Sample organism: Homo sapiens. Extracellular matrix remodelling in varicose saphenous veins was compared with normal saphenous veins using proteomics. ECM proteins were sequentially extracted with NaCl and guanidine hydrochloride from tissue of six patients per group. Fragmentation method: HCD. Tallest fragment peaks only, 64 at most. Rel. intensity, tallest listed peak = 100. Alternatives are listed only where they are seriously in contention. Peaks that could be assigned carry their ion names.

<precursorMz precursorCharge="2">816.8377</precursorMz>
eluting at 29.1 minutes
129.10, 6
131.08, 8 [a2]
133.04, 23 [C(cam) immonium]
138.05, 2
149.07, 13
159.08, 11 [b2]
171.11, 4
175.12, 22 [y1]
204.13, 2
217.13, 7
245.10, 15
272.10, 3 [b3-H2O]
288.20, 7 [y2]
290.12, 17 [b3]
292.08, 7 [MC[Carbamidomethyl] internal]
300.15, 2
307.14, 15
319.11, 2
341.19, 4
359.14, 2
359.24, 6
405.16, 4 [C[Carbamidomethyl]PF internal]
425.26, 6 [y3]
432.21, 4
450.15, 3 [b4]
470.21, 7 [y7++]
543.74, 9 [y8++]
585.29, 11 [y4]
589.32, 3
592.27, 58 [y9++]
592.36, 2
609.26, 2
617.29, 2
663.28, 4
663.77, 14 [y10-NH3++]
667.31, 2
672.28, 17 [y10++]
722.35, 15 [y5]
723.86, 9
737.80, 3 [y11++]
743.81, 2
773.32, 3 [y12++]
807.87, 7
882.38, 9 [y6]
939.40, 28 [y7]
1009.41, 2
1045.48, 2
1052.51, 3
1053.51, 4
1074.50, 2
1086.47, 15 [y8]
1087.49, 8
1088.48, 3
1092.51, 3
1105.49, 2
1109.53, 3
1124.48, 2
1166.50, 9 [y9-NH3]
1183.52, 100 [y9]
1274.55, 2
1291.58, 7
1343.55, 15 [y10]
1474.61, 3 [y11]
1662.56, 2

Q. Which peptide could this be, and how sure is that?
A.
1) SAMC[Carbamidomethyl]PFGC[Carbamidomethyl]HC[Carbamidomethyl]HLR - 99%

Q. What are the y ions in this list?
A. y1, y2, y3, y4, y5, y6, y7, y8, y9, y10, y11 and y12.

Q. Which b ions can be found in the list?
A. b2, b3 and b4.

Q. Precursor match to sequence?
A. The deviation from the calculated m/z of 816.8362 is +1.9 ppm.